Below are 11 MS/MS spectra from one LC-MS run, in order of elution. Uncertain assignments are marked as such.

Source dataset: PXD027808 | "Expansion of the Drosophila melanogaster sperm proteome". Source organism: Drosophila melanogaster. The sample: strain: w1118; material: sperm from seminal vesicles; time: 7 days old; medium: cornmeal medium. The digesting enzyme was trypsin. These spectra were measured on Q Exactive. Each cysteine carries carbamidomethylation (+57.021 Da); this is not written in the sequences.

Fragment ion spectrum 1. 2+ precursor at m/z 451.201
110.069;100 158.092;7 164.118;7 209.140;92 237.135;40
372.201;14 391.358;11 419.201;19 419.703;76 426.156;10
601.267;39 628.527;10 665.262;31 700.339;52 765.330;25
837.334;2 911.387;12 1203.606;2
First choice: no confident match
Precursor neutral mass: 900.387 Da

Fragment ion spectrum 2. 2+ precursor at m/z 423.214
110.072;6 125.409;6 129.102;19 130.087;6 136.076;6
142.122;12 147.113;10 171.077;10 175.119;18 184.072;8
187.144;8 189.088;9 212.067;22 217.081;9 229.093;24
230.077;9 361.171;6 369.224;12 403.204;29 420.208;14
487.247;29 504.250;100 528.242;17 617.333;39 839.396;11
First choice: NNITNNR, moderate
Precursor neutral mass: 844.413 Da
Assignments: y1 (175.119); b2-NH3 (212.067); b2 (229.093); y3 (403.204); y4 (504.250); y5 (617.333)

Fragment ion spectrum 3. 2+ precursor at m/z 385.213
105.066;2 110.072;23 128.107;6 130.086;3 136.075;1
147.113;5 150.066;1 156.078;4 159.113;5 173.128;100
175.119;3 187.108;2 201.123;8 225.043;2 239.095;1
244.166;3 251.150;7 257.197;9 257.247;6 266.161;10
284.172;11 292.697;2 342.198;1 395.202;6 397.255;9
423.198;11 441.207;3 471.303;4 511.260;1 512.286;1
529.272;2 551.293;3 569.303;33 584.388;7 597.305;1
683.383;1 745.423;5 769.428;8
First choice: SIGDIHK, high
PTMs: none | Theoretical neutral mass: 768.4130 Da | Protein: Male fertility factor kl5 (kl-5, Q5LJN5) | Residues: 1975-1981 | Precursor neutral mass: 768.411 Da
Assignments: imm H (110.072); y1-NH3 (130.086); y1 (147.113); a2 (173.128); b2 (201.123); IH internal (251.150); y2-H2O (266.161); y2 (284.172); y3 (397.255); GDIH internal (423.198); y4 (512.286); y5-H2O (551.293); y5 (569.303)

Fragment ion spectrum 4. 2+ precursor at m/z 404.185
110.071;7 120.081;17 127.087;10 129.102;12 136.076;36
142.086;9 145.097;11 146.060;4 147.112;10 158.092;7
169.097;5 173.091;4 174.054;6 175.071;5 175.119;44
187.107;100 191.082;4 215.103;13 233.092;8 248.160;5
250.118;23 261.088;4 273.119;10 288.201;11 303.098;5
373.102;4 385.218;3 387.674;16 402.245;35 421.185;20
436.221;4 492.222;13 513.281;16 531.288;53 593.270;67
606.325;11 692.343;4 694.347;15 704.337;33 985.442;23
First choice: DVTAMDR, high
PTMs: none | Theoretical neutral mass: 806.3593 Da | Protein: Dynein-1, subspecies f (Dhc98D, Q9VAV5) | Residues: 1110-1116 | Precursor neutral mass: 806.355 Da
Assignments: TA-CO internal (145.097); y1-NH3 (158.092); TA internal (173.091); y1 (175.119); a2 (187.107); b2 (215.103); y2-NH3 (273.119); y3 (421.185); y4 (492.222); y5 (593.270); y6 (692.343)

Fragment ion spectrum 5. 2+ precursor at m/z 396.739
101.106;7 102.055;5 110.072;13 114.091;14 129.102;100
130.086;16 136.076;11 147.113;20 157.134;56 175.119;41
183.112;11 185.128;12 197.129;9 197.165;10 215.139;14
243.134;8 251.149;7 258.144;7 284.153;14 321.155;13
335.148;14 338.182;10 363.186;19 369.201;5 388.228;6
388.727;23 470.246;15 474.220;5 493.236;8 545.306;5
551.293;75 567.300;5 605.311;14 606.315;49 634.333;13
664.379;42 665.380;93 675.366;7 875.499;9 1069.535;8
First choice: no confident match
Precursor neutral mass: 791.463 Da

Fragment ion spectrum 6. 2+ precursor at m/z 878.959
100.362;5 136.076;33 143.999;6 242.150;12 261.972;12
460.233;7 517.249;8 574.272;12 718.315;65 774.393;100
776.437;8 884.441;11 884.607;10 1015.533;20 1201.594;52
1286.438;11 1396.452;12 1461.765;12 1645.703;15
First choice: LQGSAVDAAAVPLSDSQK, high
PTMs: none | Theoretical neutral mass: 1755.9003 Da | Protein: Protein 4.1 homolog (cora, Q9V8R9) | Residues: 666-683 | Precursor neutral mass: 1755.903 Da
Assignments: b2 (242.150); y7 (774.393); b10 (884.441); y10 (1015.533); y12 (1201.594)

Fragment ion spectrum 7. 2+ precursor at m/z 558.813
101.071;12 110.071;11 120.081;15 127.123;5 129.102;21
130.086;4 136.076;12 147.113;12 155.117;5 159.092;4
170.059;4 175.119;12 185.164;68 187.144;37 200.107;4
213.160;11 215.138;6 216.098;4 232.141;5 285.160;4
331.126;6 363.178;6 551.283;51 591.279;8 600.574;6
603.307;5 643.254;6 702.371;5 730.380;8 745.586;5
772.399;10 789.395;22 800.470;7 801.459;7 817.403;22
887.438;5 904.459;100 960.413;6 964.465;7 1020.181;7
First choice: no confident match
Precursor neutral mass: 1115.611 Da

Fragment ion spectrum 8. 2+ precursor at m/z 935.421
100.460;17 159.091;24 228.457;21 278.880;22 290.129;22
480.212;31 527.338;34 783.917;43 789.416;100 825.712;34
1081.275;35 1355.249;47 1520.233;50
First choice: WMTGTCIACPLVEM[Oxidation]GK, low
Precursor neutral mass: 1868.827 Da
Assignments: imm W (159.091); a2 (290.129); y4 (480.212); y7 (789.416)

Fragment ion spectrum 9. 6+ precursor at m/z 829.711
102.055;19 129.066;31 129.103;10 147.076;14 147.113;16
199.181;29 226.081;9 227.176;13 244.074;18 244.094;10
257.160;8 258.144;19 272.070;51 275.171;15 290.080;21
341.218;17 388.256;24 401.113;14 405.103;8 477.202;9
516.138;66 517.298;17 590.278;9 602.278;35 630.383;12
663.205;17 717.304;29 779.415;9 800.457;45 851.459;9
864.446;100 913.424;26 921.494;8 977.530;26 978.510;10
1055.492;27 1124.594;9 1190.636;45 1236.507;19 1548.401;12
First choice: unidentified
Precursor neutral mass: 4972.222 Da
Several fragments fit a peptide of similar m/z: ECEDFISM[Oxidation]IEIQK/2 at m/z 829.37, with y1 (147.113); y2 (275.171); b2 (290.080); y3 (388.256); y4 (517.298); y5 (630.383); y7 (864.446); y8 (977.530)

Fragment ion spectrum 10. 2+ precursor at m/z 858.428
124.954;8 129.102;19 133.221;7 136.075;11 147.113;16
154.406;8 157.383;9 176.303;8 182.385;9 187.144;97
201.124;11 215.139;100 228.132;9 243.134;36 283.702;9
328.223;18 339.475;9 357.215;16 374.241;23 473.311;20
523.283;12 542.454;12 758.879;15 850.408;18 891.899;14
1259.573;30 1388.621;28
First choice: TLIEYDM[Oxidation]DFVVNLK, moderate
Precursor neutral mass: 1714.841 Da
Assignments: y1-H2O (129.102); imm Y (136.075); y1 (147.113); a2 (187.144); b2 (215.139); NL internal (228.132); IE internal (243.134); b3 (328.223); y3-NH3 (357.215); y3 (374.241); y4 (473.311); y10 (1259.573); y11 (1388.621)

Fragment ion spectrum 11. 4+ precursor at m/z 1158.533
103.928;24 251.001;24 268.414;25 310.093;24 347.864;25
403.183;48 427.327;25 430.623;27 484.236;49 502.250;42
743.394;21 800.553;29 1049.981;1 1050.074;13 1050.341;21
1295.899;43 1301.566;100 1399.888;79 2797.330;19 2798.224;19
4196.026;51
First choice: unknown
Precursor neutral mass: 4630.103 Da